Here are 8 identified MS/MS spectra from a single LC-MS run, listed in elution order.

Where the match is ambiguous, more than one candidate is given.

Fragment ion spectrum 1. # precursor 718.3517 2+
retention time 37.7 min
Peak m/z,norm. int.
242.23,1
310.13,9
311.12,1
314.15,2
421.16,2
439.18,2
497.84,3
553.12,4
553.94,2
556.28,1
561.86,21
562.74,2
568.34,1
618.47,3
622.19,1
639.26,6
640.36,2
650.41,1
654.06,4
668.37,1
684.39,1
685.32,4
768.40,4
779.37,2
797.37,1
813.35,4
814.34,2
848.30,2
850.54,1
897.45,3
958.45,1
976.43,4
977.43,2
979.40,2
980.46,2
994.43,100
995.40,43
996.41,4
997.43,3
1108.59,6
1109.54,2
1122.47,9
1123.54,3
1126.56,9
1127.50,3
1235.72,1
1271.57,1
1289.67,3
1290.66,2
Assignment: EAIKPEEAEEYK (confidence 99%)
Precursor error: +0.7 ppm; Share of listed intensity explained: 83%; Backbone bonds with an ion: 9 of 11; Protein: Large ribosomal subunit protein bL12 (rplL, Q5ZZS0); Position in protein: 97-108; Taxon: Mesomycoplasma hyopneumoniae
Peak annotations: 310.13 -> y2 | 314.15 -> b3 | 421.16 -> y3-H2O | 439.18 -> y3 | 497.84 -> y8^2 | 561.86 -> y9^2 | 618.47 -> y10^2 | 639.26 -> y5 | 654.06 -> y11^2 | 668.37 -> b6 | 768.40 -> y6 | 779.37 -> b7-H2O | 797.37 -> b7 | 897.45 -> y7 | 976.43 -> y8-H2O | 979.40 -> b9-H2O | 994.43 -> y8 | 995.40 -> y8 M+1 | 997.43 -> b9 | 1108.59 -> b10-H2O | 1122.47 -> y9 | 1123.54 -> y9 M+1 | 1126.56 -> b10 | 1127.50 -> b10 M+1 | 1271.57 -> b11-H2O

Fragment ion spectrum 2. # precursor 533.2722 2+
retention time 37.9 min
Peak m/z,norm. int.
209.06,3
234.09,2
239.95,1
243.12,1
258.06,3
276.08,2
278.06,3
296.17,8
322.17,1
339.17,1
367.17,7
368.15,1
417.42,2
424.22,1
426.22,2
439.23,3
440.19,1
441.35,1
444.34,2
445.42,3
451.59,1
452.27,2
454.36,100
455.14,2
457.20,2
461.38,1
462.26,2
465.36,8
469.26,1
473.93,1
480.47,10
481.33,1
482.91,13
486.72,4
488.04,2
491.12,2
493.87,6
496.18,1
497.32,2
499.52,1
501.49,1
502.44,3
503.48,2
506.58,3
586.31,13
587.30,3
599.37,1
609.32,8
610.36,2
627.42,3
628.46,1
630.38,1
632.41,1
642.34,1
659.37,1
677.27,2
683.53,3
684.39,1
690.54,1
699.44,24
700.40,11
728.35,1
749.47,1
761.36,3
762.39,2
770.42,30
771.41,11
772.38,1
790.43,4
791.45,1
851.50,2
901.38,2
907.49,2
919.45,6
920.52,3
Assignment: TGHAIFYEK (confidence 99%)
Precursor error: +0.7 ppm; Share of listed intensity explained: 74%; Backbone bonds with an ion: 8 of 8; Protein: AB hydrolase-1 domain-containing protein (mhp126, Q601S5); Position in protein: 246-254; Taxon: Mesomycoplasma hyopneumoniae
Peak annotations: 276.08 -> y2 | 278.06 -> b3-H2O | 296.17 -> b3 | 367.17 -> b4 | 368.15 -> b4 M+1 | 439.23 -> y3 | 440.19 -> y3 M+1 | 452.27 -> a5 | 454.36 -> y7^2 | 480.47 -> b5 | 481.33 -> b5 M+1 | 482.91 -> y8^2 | 586.31 -> y4 | 587.30 -> y4 M+1 | 609.32 -> b6-H2O | 610.36 -> b6-H2O M+1 | 627.42 -> b6 | 628.46 -> b6 M+1 | 699.44 -> y5 | 700.40 -> y5 M+1 | 770.42 -> y6 | 771.41 -> y6 M+1 | 790.43 -> b7 | 791.45 -> b7 M+1 | 907.49 -> y7 | 919.45 -> b8 | 920.52 -> b8 M+1

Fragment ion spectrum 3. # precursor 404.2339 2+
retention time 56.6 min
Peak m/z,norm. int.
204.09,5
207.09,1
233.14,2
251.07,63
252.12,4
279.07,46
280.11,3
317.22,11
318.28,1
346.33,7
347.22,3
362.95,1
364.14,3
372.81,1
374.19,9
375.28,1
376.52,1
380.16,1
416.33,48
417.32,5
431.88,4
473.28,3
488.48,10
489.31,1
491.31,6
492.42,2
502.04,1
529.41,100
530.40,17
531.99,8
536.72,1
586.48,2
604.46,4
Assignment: DYIVLGK (confidence 99%)
Precursor error: -0.7 ppm; Share of listed intensity explained: 86%; Backbone bonds with an ion: 4 of 6; Protein: Lipoprotein (mhp378, Q600S6); Position in protein: 501-507; Taxon: Mesomycoplasma hyopneumoniae
Peak annotations: 204.09 -> y2 | 251.07 -> a2 | 279.07 -> b2 | 317.22 -> y3 | 364.14 -> a3 | 374.19 -> b3-H2O | 375.28 -> b3-H2O M+1 | 416.33 -> y4 | 417.32 -> y4 M+1 | 473.28 -> b4-H2O | 491.31 -> b4 | 492.42 -> b4 M+1 | 529.41 -> y5 | 530.40 -> y5 M+1 | 586.48 -> b5-H2O | 604.46 -> b5

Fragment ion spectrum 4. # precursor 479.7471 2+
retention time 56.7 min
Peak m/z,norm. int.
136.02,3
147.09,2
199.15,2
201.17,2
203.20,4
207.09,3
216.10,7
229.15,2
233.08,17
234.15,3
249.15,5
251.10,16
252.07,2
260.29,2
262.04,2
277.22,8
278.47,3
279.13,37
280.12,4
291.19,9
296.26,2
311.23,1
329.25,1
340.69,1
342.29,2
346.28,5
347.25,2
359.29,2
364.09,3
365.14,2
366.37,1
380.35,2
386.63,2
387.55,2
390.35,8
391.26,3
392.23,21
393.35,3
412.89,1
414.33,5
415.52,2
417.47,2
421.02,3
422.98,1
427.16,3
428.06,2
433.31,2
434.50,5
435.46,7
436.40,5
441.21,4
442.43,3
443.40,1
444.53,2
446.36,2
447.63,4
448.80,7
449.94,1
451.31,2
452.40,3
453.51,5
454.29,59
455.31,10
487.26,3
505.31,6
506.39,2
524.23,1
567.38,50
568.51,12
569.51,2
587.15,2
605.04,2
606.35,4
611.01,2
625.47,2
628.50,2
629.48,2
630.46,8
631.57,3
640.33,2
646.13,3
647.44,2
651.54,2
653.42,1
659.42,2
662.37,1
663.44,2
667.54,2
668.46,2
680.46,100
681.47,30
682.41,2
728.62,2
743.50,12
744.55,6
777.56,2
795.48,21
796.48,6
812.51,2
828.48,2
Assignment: YDLIYGSK (confidence 99%)
Precursor error: -1.1 ppm; Share of listed intensity explained: 61%; Backbone bonds with an ion: 7 of 7; Protein: DUF31 domain-containing protein (mhp630, Q5ZZS7); Position in protein: 694-701; Taxon: Mesomycoplasma hyopneumoniae
Peak annotations: 147.09 -> y1 | 234.15 -> y2 | 251.10 -> a2 | 279.13 -> b2 | 291.19 -> y3 | 392.23 -> b3 | 393.35 -> b3 M+1 | 454.29 -> y4 | 455.31 -> y4 M+1 | 487.26 -> b4-H2O | 505.31 -> b4 | 506.39 -> b4 M+1 | 567.38 -> y5 | 568.51 -> y5 M+1 | 668.46 -> b5 | 680.46 -> y6 | 681.47 -> y6 M+1 | 795.48 -> y7 | 796.48 -> y7 M+1 | 812.51 -> b7

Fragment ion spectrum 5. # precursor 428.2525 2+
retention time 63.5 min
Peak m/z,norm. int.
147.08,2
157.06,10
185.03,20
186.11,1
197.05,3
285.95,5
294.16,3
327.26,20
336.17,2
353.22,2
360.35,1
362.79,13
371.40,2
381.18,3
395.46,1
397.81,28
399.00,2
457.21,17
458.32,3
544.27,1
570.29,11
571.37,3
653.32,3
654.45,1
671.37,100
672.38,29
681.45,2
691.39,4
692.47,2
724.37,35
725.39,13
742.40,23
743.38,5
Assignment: IATLYFK (confidence 99%)
Precursor error: +0.3 ppm; Share of listed intensity explained: 84%; Backbone bonds with an ion: 6 of 6; Protein: DUF1410 domain-containing protein (mhp446, Q600K9); Position in protein: 514-520; Taxon: Mesomycoplasma hyopneumoniae
Peak annotations: 147.08 -> y1 | 157.06 -> a2 | 185.03 -> b2 | 294.16 -> y2 | 327.26 -> y5-H2O^2 | 336.17 -> y5^2 | 362.79 -> y6-H2O^2 | 381.18 -> b4-H2O | 457.21 -> y3 | 458.32 -> y3 M+1 | 544.27 -> b5-H2O | 570.29 -> y4 | 571.37 -> y4 M+1 | 653.32 -> y5-H2O | 654.45 -> y5-H2O M+1 | 671.37 -> y5 | 672.38 -> y5 M+1 | 691.39 -> b6-H2O | 692.47 -> b6-H2O M+1 | 724.37 -> y6-H2O | 742.40 -> y6 | 743.38 -> y6 M+1

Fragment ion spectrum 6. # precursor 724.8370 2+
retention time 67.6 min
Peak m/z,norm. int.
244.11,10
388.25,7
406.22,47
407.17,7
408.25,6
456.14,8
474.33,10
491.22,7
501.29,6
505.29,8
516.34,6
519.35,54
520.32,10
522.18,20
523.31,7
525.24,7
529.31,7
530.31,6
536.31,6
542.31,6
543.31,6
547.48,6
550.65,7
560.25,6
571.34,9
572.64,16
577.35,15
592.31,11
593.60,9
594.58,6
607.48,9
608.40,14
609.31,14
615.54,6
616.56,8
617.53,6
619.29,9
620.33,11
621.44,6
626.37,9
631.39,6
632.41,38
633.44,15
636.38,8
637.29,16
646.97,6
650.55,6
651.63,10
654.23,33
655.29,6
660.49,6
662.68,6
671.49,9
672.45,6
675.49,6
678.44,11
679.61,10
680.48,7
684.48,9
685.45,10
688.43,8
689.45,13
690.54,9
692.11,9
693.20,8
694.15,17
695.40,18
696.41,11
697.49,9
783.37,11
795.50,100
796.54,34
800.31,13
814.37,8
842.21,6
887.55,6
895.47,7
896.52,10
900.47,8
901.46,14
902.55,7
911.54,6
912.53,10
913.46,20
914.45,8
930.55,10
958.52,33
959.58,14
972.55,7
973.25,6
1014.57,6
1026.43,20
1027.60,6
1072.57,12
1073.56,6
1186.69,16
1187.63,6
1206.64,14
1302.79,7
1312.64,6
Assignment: FDNNYYIIGSDK (confidence 99%)
Precursor error: -1.7 ppm; Share of listed intensity explained: 47%; Backbone bonds with an ion: 8 of 11; Protein: Lipoprotein (mhp436, Q600L9); Position in protein: 616-627; Taxon: Mesomycoplasma hyopneumoniae
Peak annotations: 388.25 -> y4-H2O | 406.22 -> y4 | 407.17 -> y4 M+1 | 491.22 -> b4 | 501.29 -> y5-H2O | 519.35 -> y5 | 520.32 -> y5 M+1 | 626.37 -> a5 | 632.41 -> y6 | 633.44 -> y6 M+1 | 636.38 -> b5-H2O | 637.29 -> b5-NH3 | 651.63 -> y11^2 | 654.23 -> b5 | 655.29 -> b5 M+1 | 795.50 -> y7 | 796.54 -> y7 M+1 | 800.31 -> b6-NH3 | 913.46 -> b7-NH3 | 914.45 -> b7-NH3 M+1 | 930.55 -> b7 | 958.52 -> y8 | 959.58 -> y8 M+1 | 1026.43 -> b8-NH3 | 1027.60 -> b8-NH3 M+1 | 1072.57 -> y9 | 1073.56 -> y9 M+1 | 1186.69 -> y10

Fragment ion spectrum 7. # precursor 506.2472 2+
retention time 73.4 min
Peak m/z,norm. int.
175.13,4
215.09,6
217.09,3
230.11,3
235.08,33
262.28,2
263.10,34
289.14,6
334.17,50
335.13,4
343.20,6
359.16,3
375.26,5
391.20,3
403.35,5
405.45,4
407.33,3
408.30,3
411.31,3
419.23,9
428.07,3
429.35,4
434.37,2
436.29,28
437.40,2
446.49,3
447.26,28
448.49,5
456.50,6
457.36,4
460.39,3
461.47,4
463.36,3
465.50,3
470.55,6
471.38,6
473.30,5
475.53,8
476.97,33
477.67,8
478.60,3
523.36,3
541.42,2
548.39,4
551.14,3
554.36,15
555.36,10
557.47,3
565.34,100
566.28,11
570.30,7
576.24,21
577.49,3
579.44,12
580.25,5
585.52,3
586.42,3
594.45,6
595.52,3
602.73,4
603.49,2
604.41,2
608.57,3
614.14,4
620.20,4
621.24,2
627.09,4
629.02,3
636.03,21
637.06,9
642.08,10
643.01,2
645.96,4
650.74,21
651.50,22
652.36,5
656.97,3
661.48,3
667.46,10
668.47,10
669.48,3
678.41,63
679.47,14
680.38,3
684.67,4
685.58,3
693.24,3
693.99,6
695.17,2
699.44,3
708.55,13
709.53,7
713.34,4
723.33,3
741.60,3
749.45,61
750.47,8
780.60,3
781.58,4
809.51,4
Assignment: DFAIEFNR (confidence 99%)
Precursor error: -2.3 ppm; Share of listed intensity explained: 51%; Backbone bonds with an ion: 6 of 7; Protein: Segregation and condensation protein B (mhp654, Q5ZZQ3); Position in protein: 41-48; Taxon: Mesomycoplasma hyopneumoniae
Peak annotations: 175.13 -> y1 | 235.08 -> a2 | 263.10 -> b2 | 289.14 -> y2 | 334.17 -> b3 | 419.23 -> y3-NH3 or a4 | 436.29 -> y3 | 437.40 -> y3 M+1 | 447.26 -> b4 | 565.34 -> y4 | 566.28 -> y4 M+1 | 576.24 -> b5 | 678.41 -> y5 | 679.47 -> y5 M+1 | 723.33 -> b6 | 749.45 -> y6 | 750.47 -> y6 M+1

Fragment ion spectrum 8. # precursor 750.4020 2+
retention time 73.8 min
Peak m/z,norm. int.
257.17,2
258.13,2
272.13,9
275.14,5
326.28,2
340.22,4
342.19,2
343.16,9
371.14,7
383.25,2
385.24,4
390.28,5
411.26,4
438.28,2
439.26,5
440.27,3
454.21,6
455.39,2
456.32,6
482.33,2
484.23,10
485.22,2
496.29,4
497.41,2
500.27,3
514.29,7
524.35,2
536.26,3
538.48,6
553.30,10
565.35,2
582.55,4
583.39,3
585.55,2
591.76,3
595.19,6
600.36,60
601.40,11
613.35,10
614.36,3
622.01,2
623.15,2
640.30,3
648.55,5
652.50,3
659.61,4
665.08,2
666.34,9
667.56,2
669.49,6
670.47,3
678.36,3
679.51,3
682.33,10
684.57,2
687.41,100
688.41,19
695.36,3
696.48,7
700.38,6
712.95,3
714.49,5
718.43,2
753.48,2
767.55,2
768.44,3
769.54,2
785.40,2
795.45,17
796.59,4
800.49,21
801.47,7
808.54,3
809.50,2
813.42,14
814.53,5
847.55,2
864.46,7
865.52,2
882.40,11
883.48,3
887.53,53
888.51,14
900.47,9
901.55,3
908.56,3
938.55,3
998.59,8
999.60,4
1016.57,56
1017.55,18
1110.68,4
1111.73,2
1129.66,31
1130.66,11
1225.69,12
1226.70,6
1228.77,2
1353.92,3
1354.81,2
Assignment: VGDVIESISPLDQK (confidence 99%)
Precursor error: +1.0 ppm; Share of listed intensity explained: 74%; Backbone bonds with an ion: 9 of 13; Protein: ABC transporter domain-containing protein (mhp395, Q600Q9); Position in protein: 542-555; Taxon: Mesomycoplasma hyopneumoniae
Peak annotations: 257.17 -> y2-H2O | 272.13 -> b3 | 275.14 -> y2 | 343.16 -> a4 | 371.14 -> b4 | 390.28 -> y3 | 456.32 -> a5 | 484.23 -> b5 | 565.35 -> y10^2 | 600.36 -> y5 | 601.40 -> y5 M+1 | 613.35 -> b6 | 614.36 -> b6 M+1 | 669.49 -> y6-H2O | 682.33 -> b7-H2O | 687.41 -> y6 | 688.41 -> y6 M+1 | 700.38 -> b7 | 795.45 -> b8-H2O | 796.59 -> b8-H2O M+1 | 800.49 -> y7 | 801.47 -> y7 M+1 | 813.42 -> b8 | 814.53 -> b8 M+1 | 882.40 -> b9-H2O | 883.48 -> b9-H2O M+1 | 887.53 -> y8 | 888.51 -> y8 M+1 | 900.47 -> b9 | 901.55 -> b9 M+1 | 998.59 -> y9-H2O | 1016.57 -> y9 | 1017.55 -> y9 M+1 | 1110.68 -> b11 | 1111.73 -> b11 M+1 | 1129.66 -> y10 | 1130.66 -> y10 M+1 | 1225.69 -> b12 | 1226.70 -> b12 M+1 | 1228.77 -> y11

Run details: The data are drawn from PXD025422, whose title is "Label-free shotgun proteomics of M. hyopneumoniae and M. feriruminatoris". The study covers Mesomycoplasma hyopneumoniae 232 and Mycoplasma feriruminatoris. Recorded for this sample: strain: 232; material: cells; medium: Hayflick medium without glucose with 0.5% sodium pyruvate; time: 48 h growth. Proteins were proteolysed with trypsin. Fragmentation was carried out by CID, with LTQ Orbitrap Velos as the instrument. Fragment tolerance: 0.5 m/z.